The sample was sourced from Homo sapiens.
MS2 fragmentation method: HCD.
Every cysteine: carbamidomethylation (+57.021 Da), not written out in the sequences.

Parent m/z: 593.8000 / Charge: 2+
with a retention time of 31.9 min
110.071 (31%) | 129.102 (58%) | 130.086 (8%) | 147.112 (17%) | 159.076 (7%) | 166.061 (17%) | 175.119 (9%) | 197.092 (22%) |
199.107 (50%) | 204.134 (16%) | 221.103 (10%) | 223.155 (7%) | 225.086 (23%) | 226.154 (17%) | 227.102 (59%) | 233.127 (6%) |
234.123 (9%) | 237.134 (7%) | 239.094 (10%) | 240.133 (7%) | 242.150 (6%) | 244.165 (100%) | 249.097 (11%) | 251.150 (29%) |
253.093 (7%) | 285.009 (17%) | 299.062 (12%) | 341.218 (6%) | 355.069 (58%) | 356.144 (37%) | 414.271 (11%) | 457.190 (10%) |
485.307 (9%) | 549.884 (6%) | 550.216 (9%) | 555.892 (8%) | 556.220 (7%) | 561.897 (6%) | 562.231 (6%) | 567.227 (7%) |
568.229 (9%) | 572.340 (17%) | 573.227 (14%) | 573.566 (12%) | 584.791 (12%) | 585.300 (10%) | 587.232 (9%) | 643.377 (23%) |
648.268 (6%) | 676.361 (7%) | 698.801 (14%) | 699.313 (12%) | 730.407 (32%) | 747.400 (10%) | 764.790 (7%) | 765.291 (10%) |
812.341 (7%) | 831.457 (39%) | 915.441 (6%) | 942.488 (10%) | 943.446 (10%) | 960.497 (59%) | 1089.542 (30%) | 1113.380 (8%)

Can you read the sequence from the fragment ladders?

Neutral precursor mass: 1185.585 Da, from m/z 593.8000 at charge 2+.

Starting from water plus a proton (19.018), the y series reads from the C-terminus:
y1 147.112: +128.094 = K
y2 244.165: +97.053 = P
y4 414.271: +170.106 = possibly A + V, or G + L/I (order not shown)
y5 485.307: +71.036 = A
y6 572.340: +87.033 = S
y7 643.377: +71.037 = A
y8 730.407: +87.030 = S
y9 831.457: +101.050 = T
y10 960.497: +129.040 = E
y11 1089.542: +129.045 = E
What remains between the final y ion and the whole peptide (MH+)? 97.05 = P

Stepping through the b ions from the N-terminus, beginning from a proton (1.007):
b2 227.102: +226.095 = possibly E + P (order not shown)
b3 356.144: +129.042 = E
b4 457.190: +101.046 = T

Result: PEETSASA(170.106 Da)PK, incomplete where a mass is shown.

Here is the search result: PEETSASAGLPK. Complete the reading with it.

170.106 Da is GL, whose residues add up to 170.106.
Peptide mass: 1185.588 Da (calculated).

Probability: 99%
Assignments: y1 147.11, y2 244.17, y4 414.27, y5 485.31, y6 572.34, y7 643.38, y8 730.41, y9 831.46, y10 960.50, y11 1089.54, b2 227.10, b3 356.14, b4 457.19, y1-H2O 129.10, y1-NH3 130.09, y2-H2O 226.15, y10-H2O 942.49, b9-H2O 812.34, a2 199.11, prec-H2O^2+ 584.79, internal SA 159.08, internal AGL 242.15